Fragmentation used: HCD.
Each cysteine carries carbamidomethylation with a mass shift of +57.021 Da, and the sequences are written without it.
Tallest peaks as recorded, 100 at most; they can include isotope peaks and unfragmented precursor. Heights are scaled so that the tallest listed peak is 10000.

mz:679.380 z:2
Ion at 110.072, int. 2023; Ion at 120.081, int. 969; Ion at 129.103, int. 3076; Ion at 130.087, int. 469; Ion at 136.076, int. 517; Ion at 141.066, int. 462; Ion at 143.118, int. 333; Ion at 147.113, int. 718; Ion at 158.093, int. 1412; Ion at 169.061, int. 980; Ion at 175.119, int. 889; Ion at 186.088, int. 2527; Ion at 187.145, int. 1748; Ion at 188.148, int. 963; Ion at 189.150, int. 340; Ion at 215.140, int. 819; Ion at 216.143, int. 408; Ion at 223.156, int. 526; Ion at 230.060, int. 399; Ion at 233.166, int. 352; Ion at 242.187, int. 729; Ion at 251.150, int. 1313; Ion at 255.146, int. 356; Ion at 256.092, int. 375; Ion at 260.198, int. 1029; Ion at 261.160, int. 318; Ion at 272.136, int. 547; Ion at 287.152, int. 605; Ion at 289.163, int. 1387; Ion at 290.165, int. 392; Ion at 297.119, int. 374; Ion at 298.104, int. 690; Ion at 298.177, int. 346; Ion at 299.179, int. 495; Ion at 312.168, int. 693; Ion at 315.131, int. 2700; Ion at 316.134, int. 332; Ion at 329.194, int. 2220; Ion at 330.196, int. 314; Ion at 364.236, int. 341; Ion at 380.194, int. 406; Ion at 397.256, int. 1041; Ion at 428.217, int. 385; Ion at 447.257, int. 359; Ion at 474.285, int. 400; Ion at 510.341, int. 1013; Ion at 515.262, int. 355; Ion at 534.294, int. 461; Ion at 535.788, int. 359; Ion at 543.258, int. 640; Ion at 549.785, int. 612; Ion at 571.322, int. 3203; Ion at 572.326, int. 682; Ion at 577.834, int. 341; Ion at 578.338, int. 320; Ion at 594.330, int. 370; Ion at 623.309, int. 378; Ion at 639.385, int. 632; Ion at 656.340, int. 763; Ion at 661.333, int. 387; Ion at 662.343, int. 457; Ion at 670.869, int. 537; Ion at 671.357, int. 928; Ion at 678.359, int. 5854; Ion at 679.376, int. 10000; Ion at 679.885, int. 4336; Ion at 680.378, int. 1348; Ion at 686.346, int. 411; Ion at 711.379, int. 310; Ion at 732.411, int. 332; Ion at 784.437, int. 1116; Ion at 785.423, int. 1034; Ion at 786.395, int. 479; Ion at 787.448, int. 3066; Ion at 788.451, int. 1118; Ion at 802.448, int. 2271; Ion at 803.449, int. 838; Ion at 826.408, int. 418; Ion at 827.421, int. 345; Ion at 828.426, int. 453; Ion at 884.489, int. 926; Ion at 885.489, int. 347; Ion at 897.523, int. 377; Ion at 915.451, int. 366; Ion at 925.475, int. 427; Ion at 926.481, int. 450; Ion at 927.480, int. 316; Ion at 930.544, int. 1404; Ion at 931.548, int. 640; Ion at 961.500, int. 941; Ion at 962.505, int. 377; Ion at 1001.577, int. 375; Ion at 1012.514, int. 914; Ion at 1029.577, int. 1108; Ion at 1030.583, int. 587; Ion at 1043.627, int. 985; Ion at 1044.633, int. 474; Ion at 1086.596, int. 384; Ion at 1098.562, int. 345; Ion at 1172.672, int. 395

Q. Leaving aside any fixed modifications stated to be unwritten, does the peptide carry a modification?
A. No modifications to list.

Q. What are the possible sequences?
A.
- NAELKYELHLK [secure]

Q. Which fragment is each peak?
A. 110.072 is imm. H, 129.103 is y1-H2O, 130.087 is y1-NH3, 136.076 is imm. Y, 147.113 is y1, 158.093 is a2, 169.061 is b2-NH3, 186.088 is b2, 242.187 is y2-H2O, 260.198 is y2, 297.119 is b3-H2O, 298.104 is b3-NH3, 315.131 is b3, 316.134 is b3 isotope, 364.236 is int(LHL), 380.194 is int(ELH), 397.256 is y3, 428.217 is b4, 510.341 is y4, 534.294 is int(ELKY), 543.258 is int(YELH), 549.785 is b9++, 577.834 is y9-H2O++, 578.338 is y9-H2O++ isotope, 639.385 is y5, 670.869 is precursor-NH3++, 679.376 is precursor++, 784.437 is y6-H2O, 785.423 is y6-NH3, 802.448 is y6, 803.449 is y6 isotope, 930.544 is y7, 931.548 is y7 isotope, 961.500 is b8, 962.505 is b8 isotope, 1043.627 is y8, 1044.633 is y8 isotope, 1098.562 is b9, 1172.672 is y9

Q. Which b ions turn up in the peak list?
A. b2, b3, b4, b8 and b9.

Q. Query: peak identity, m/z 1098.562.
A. The identity of the m/z 1098.562 peak is b9: the first 9 residues (NAELKYELH), charge 1+.

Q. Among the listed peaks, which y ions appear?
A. y1, y2, y3, y4, y5, y6, y7, y8 and y9.

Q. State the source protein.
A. Peptidyl-prolyl cis-trans isomerase FKBP4 (FKBP4, Q02790), residues 240 to 250.